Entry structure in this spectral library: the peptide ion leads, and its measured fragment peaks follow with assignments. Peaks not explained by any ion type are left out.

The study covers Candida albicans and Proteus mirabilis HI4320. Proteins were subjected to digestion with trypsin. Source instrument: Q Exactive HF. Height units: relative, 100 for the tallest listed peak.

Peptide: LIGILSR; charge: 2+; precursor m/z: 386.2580
545.341 : 100 y5;
199.181 : 44 a2;
175.119 : 22 y1;
245.126 : 19 y2-NH3;
358.211 : 17 y3-NH3;
658.425 : 13 y6;
158.093 : 12 y1-NH3;
143.118 : 10 internal IG-CO;
284.199 : 10 b3;
171.114 : 7 internal IG
How sure: 0.98

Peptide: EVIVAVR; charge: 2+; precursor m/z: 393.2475
175.119 : 100 y1;
444.293 : 99 y4;
201.123 : 85 a2;
345.223 : 83 y3;
557.376 : 69 y5;
185.164 : 32 internal VI-CO;
171.112 : 26 internal VA;
158.093 : 24 y1-NH3;
143.118 : 18 internal VA-CO;
257.161 : 16 y2-NH3;
328.198 : 14 y3-NH3;
213.160 : 14 internal VI;
274.187 : 13 y2;
211.107 : 12 b2-H2O;
229.117 : 10 b2;
284.199 : 9 internal IVA
How sure: 0.99

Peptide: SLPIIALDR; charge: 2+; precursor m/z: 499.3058
183.149 : 100 internal LP-CO;
587.350 : 79 y5;
173.128 : 53 a2;
175.119 : 49 y1;
211.144 : 43 internal LP;
474.266 : 35 y4;
797.487 : 31 y7;
700.433 : 25 y6;
185.128 : 12 internal IA;
201.122 : 12 b2;
273.119 : 8 y2-NH3;
324.225 : 7 internal LPI
How sure: 0.99